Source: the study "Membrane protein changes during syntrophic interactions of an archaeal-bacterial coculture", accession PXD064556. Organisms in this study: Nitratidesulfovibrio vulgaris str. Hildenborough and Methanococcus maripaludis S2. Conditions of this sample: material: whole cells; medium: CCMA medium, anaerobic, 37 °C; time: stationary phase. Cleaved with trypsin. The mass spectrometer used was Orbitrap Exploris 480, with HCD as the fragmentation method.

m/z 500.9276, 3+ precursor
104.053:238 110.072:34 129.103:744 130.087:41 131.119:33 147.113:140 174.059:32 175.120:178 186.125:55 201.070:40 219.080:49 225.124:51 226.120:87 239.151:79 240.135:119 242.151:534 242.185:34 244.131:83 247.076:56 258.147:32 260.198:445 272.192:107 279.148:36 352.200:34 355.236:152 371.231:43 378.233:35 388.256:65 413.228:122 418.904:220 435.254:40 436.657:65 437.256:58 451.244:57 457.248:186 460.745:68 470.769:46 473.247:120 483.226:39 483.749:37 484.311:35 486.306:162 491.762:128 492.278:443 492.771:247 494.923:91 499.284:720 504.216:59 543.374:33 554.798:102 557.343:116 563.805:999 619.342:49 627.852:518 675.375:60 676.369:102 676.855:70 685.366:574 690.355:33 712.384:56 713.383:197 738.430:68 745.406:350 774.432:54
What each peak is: y1 +R at 175.120, y4 +RVI at 543.374, y4^2 at 272.192, y6^2 +PD at 378.233, y7^2 +N at 435.254, y8^2 +A at 470.769, y9^2 +G at 499.284, y10^2 +E at 563.805, y11^2 +K at 627.852, y11^3 at 418.904, y12^2 +D at 685.366, y12^3 at 457.248, b2 +MD at 247.076, b4 +KE at 504.216, y6-NH3 at 738.430, y10-H2O^2 at 554.798, y11-NH3^2 at 619.342, y12-NH3^2 at 676.855, a2 at 219.080, prec-H2O^3 at 494.923, int KE-H2O at 240.135, int DK at 244.131, int KE at 258.147, immonium M at 104.053
Top hit: MDKEGANPDRVIR, secure, 99%
Chemical formula: C61H105N21O21S
Error: +6.3 ppm
Explained intensity: 47%
Bonds covered: 9 of 12
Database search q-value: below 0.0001
Organism: Nitratidesulfovibrio vulgaris
Measured neutral mass: 1499.761 Da